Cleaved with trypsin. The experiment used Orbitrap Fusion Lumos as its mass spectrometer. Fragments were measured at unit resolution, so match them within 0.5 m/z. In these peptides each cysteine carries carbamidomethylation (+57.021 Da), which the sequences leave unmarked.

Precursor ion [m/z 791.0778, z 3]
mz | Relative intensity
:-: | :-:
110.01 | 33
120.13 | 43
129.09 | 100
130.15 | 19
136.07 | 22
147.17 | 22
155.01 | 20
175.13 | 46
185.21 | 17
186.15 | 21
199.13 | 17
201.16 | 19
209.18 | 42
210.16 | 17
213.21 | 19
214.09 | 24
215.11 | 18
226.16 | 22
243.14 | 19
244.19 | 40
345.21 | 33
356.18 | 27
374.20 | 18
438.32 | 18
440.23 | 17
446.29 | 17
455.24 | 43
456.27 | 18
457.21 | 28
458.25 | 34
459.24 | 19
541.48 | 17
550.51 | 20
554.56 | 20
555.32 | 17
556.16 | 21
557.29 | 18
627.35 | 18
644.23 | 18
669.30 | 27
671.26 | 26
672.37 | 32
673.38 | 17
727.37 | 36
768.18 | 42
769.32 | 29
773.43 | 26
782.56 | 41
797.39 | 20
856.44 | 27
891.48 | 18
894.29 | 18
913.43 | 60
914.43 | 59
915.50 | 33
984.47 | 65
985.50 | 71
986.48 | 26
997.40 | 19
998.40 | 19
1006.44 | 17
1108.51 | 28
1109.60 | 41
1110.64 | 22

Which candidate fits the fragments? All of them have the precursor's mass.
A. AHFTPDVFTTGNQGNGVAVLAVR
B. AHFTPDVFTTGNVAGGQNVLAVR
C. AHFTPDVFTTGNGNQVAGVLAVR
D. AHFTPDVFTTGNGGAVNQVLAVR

B, that is, AHFTPDVFTTGNVAGGQNVLAVR.

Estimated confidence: confident
Annotated peaks:
m/z 175.13: y1
m/z 345.21: y3
m/z 458.25: y4
m/z 856.44: y8
m/z 913.43: y9
m/z 984.47: y10
m/z 209.18: b2
m/z 356.18: b3
m/z 457.21: b4
m/z 669.30: b6
m/z 110.01: imm(H)
m/z 120.13: imm(F)